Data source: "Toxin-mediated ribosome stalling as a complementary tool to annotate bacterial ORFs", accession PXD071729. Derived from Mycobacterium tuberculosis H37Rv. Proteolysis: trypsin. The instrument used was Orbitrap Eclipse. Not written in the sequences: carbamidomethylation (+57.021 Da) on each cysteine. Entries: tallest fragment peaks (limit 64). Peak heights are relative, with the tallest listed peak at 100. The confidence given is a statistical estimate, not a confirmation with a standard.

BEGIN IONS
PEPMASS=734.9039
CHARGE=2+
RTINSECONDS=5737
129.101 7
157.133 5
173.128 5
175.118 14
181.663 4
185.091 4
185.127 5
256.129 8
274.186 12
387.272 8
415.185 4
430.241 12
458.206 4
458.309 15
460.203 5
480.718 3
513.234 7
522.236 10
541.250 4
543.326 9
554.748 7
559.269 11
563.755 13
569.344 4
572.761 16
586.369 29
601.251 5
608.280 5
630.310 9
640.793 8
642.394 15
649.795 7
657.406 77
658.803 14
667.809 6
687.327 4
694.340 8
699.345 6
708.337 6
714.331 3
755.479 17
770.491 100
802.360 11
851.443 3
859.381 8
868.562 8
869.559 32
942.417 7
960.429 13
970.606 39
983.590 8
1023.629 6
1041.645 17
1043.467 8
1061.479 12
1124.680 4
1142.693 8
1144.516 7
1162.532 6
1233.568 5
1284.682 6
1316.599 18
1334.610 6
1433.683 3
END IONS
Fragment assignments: a2 157.133; y1 175.118; b2 185.127; b4 415.185; y4 430.241; y5 543.326; b6 601.251; y6 642.394; b7 714.331; y7 755.479; y8 868.562; y9 983.590; y12 1284.682
ID: ALDDADLIVLPGTR
Reliability: fairly high
Modified residues: none | Chemical formula: C64H109N17O22 | Monoisotopic mass: 1467.7933 Da | Precursor error: -0.0 ppm | Bonds covered: 9 of 13 | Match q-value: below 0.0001 | Protein match: Cobyric acid synthase (cobQ, P9WP95) | Position in protein: 289-302 | Species: Mycobacterium tuberculosis | Measured neutral mass: 1467.793 Da | Order not fixed by the main ion series: A1-L2, P11-T13
Likely interfering peptide: KTDDVAGDGTTTATVLAQALVR [z=3] - y2 274.186; y3 387.272; y4 458.309; b4 460.203; b5 559.269; y5 586.369; b6 630.310; y6 657.406; b7 687.327; y7 770.491; b8 802.360; b9 859.381; y8 869.559; b10 960.429; y9 970.606; y10 1041.645; b11 1061.479; y11 1142.693; b13 1233.568; b14 1334.610; b15 1433.683